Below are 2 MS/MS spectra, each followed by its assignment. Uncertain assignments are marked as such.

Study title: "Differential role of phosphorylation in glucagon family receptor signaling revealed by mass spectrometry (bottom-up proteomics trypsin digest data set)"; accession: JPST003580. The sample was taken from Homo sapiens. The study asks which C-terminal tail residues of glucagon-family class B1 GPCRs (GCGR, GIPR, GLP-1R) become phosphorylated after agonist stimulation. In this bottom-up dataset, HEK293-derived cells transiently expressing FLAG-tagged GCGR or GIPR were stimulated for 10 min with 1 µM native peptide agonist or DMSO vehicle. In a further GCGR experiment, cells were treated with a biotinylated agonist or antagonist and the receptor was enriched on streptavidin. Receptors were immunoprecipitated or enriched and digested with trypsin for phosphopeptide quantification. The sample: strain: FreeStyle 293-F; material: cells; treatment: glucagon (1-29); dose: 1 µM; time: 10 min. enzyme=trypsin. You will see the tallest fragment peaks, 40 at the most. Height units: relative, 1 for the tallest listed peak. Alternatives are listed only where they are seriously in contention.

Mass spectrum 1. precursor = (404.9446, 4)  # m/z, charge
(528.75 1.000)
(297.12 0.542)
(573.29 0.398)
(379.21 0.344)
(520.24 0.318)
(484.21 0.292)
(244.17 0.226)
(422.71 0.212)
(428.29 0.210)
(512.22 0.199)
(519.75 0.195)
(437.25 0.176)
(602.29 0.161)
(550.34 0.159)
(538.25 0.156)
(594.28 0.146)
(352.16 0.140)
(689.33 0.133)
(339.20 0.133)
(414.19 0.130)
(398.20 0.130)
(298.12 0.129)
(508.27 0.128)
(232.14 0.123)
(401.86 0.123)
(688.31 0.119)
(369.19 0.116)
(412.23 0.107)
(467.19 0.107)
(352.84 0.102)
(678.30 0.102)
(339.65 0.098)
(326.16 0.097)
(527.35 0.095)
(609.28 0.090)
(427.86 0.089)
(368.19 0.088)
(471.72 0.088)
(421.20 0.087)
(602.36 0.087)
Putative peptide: QADVFPDRDH[Carbamidomethyl]FGR [fair, 80%]; or QADVFPDRD[Carbamidomethyl]HFGR [speculative, 5%]
The site of the modification is ambiguous.
Source protein: Methylcrotonoyl-CoA carboxylase beta chain, mitochondrial (MCCC2, Q9HCC0)
Interpreted peaks (first sequence):
232.14 → y2
297.12 → b3-H2O
352.84 → y8+++
369.19 → internal PDR
379.21 → y3
401.86 → y9+++
414.19 → b4
422.71 → y6++
471.72 → y7-NH3++
484.21 → internal PDRD
519.75 → y8-H2O++
520.24 → y8-NH3++
528.75 → y8++
573.29 → y4
602.29 → y9++
678.30 → internal PDRDH[Carbamidomethyl]
688.31 → y5

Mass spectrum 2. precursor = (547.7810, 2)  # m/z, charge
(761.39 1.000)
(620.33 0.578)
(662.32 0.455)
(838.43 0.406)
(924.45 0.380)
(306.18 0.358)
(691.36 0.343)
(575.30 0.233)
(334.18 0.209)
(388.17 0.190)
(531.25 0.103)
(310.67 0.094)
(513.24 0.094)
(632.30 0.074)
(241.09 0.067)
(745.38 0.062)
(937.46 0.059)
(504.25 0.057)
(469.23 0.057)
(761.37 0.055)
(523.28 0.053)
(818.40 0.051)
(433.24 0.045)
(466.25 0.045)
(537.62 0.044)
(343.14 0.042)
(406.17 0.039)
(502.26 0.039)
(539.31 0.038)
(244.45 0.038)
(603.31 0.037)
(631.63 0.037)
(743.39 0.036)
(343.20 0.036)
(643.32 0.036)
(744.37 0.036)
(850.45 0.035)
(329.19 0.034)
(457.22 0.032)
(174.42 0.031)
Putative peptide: [Carbamidomethyl]-IYVSANSGAR [fair, 80%]; or none of these [speculative, 20%]
Interpreted peaks:
306.18 → a2
334.18 → b2
433.24 → b3
502.26 → b4-H2O
504.25 → y5
575.30 → y6
662.32 → y7
744.37 → y8-NH3
761.39 → y8
924.45 → y9